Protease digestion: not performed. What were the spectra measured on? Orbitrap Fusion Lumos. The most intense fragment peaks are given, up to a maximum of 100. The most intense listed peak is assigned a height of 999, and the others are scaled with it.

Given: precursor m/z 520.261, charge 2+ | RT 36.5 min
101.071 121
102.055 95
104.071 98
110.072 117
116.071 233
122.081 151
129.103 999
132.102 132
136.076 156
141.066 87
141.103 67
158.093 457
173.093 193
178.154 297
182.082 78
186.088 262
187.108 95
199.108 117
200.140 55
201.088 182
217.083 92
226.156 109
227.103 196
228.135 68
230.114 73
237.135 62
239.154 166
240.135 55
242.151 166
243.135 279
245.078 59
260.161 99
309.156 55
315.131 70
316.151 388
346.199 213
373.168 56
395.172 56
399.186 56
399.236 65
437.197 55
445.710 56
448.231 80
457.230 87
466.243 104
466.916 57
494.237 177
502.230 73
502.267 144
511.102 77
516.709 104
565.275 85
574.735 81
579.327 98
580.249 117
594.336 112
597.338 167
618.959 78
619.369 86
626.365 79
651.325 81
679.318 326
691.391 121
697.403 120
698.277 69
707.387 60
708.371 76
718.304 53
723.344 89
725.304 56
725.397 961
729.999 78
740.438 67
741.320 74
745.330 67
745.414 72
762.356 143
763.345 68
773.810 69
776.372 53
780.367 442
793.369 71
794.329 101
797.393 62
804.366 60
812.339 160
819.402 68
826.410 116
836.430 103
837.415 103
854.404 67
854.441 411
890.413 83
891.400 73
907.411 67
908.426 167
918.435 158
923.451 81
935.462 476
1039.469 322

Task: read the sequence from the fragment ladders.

At charge 2+, a precursor m/z of 520.261 gives a neutral mass of 1038.507 Da.

Take water plus a proton (19.018) as the start and read the y series from the C-terminus:
y1 132.102: +113.084 = L/I
y2 260.161: +128.059 = Q
y? 597.338: +337.177 = unidentified residues
y? 725.397: +128.059 = Q
y? 854.441: +129.044 = E
Last y ion to whole peptide (MH+): 185.07 = a gap that may be A + N, or G + Q (this step gives no order)

b ions read from the N-terminal end; the starting point is a proton (1.007):
b2 186.088: +185.081 = a gap that may be A + N, or G + Q (this step gives no order)
b3 315.131: +129.043 = E
b5 580.249: +265.118 = a gap that may be H + Q (this step gives no order)
b6 679.318: +99.069 = V
b7 780.367: +101.049 = T
b8 908.426: +128.059 = Q
How far from the last b ion to MH+ minus water? 113.08 = L/I

The complement of y 597.338 lies 137.07 from b 580.249: H

These singly charged ions give only part of the sequence: <185.081>EQHVTQL. L is written for L/I.

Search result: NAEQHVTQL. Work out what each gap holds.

NA accounts for the 185.081 gap (calc. 185.080).
Total: 1038.509 Da calculated, 1038.507 Da from the precursor.

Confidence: high, 99%
Labelled peaks:
| m/z | ion |
|---|---|
| 725.397 | y6 |
| 158.093 | a2 |
| 780.367 | b7 |
| 854.441 | y7 |
| 679.318 | b6 |
| 243.135 | y2-NH3 |
| 186.088 | b2 |
| 494.237 | internal EQHV |
| 908.426 | b8 |
| 597.338 | y5 |
| 242.151 | y2-H2O |
| 762.356 | b7-H2O |
| 132.102 | y1 |
| 101.071 | Imm-Q |
| 580.249 | b5 |
| 110.072 | Imm-H |
| 466.243 | internal QHVT |
| 836.430 | y7-H2O |
| 837.415 | y7-NH3 |
| 260.161 | y2 |
| 579.327 | y5-H2O |
| 102.055 | Imm-E |
| 890.413 | b8-H2O |
| 651.325 | a6 |
| 708.371 | y6-NH3 |
| 891.400 | b8-NH3 |
| 315.131 | b3 |
| 763.345 | b7-NH3 |
| 707.387 | y6-H2O |
| 445.710 | b8-H2O²⁺ |
| 395.172 | internal EQH |